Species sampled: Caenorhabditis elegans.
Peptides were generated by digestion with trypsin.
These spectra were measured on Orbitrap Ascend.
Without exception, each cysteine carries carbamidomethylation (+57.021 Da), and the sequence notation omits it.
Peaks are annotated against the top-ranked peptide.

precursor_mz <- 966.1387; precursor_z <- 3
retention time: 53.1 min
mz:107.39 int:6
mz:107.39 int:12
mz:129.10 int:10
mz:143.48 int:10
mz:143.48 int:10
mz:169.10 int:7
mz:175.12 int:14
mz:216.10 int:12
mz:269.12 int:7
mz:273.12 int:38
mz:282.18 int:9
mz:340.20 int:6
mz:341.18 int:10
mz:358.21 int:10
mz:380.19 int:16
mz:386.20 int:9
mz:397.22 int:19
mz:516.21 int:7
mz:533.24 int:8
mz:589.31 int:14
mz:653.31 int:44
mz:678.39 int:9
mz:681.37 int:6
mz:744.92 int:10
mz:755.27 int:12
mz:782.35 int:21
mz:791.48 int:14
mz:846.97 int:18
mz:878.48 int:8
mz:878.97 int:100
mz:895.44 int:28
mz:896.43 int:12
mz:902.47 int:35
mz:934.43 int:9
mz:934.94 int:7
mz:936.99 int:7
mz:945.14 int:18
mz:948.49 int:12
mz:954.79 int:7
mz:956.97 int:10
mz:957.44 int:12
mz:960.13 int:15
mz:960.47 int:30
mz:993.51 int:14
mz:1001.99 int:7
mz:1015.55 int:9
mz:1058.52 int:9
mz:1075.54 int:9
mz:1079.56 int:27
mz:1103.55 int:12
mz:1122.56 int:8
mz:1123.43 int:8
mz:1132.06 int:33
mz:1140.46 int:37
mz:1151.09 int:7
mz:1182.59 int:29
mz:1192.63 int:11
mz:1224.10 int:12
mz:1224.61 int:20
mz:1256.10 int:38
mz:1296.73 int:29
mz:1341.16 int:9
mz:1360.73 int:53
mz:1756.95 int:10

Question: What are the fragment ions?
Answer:
y_1: 175.12
y_5: 653.31
y_6: 782.35
y_7: 895.44
y_9: 1079.56
y_10: 1192.63
y_12: 1360.73
y_13^2: 744.92
y_16: 1756.95
y_16^2: 878.97
y_18^2: 993.51
y_20^2: 1103.55
y_21^2: 1132.06
y_22^2: 1182.59
y_23^2: 1256.10
y_25^2: 1341.16
b_2: 216.10
b_3: 273.12
b_4: 386.20
b_5: 533.24
b_11: 1140.46
y_5-64: 589.31
y_8-64: 902.47
y_9-64: 1015.55
y_12-64: 1296.73
y_16-64^2: 846.97
y_23-64^2: 1224.10
b_5-17: 516.21
b_11-17: 1123.43
b_19-18^2: 956.97
a_4: 358.21
precursor-18^3: 960.13
precursor-17^3: 960.47
internal PA: 169.10
internal PGN: 269.12
internal PAL: 282.18
internal NKP: 340.20
internal PGNK: 397.22
y_23-64^2 iso1: 1224.61

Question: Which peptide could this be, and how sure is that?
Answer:
1) TNGIM(ox)TGGYNDPGNKPALIALEPM(ox)YAR, almost certain